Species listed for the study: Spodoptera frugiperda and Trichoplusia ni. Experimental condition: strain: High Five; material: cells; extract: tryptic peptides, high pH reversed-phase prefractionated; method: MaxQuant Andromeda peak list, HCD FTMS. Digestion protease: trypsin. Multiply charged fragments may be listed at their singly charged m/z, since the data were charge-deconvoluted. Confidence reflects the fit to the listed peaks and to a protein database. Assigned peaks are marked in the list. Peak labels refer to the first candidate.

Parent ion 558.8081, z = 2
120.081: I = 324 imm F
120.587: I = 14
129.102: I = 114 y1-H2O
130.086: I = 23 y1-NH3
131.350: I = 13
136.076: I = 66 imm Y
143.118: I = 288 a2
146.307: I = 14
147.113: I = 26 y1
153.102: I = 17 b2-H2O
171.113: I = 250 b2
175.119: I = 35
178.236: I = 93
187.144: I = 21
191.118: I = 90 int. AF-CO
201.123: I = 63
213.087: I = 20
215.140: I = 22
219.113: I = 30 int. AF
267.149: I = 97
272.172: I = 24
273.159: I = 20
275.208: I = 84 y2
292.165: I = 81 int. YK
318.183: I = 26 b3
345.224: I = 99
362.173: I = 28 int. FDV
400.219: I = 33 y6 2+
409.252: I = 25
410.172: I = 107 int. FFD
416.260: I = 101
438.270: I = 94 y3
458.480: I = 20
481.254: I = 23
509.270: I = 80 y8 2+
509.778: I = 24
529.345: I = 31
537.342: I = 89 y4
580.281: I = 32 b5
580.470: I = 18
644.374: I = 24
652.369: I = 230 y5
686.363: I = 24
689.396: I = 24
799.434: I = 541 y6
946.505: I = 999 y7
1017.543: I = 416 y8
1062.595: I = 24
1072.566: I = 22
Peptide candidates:
#1 VAFFDVYKK | 99%
Formula: C56H81N11O13
Calculated mass: 1115.6015 Da
Matched intensity: 82%
Cleavages seen: 8 of 8
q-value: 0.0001
Protein: N-alpha-acetyltransferase 15, NatA auxiliary subunit-like isoform X1 (LOC113500141, A0A7E5W8V7)
Position in protein: 276-284
Species: Trichoplusia ni
Measured neutral mass: 1115.602 Da
Order taken from the database: none